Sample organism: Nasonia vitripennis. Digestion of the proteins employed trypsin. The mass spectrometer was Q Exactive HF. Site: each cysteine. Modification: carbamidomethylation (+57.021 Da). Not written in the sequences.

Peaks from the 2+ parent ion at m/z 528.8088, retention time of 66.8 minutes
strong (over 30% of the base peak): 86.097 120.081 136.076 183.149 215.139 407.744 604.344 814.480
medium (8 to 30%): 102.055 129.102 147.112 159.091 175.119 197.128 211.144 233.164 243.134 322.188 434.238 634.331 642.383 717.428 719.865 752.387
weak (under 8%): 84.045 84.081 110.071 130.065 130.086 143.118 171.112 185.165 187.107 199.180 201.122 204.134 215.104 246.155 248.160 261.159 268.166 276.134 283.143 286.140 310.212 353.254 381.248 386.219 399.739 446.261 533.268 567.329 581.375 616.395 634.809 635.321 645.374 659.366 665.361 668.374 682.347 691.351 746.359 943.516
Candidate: LEPIGIWTK - very high, 99%
Mods: none | Theoretical neutral mass: 1055.6015 Da | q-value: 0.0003 | Measured neutral mass: 1055.603 Da
Fragment ions:
mz,ion
84.045,imm(E-H2O)
84.081,imm(K-NH3)
86.097,imm(L/I)
102.055,imm(E)
129.102,y1-H2O
130.086,y1-NH3
143.118,int IG-CO
147.112,y1
159.091,imm(W)
171.112,int IG
183.149,int PI-CO
211.144,int PI
215.139,a2
243.134,b2
248.160,y2
268.166,int PIG
381.248,int PIGI
407.744,y7^2
434.238,y3
567.329,int PIGIW
604.344,y5
668.374,int PIGIWT
717.428,y6
814.480,y7
943.516,y8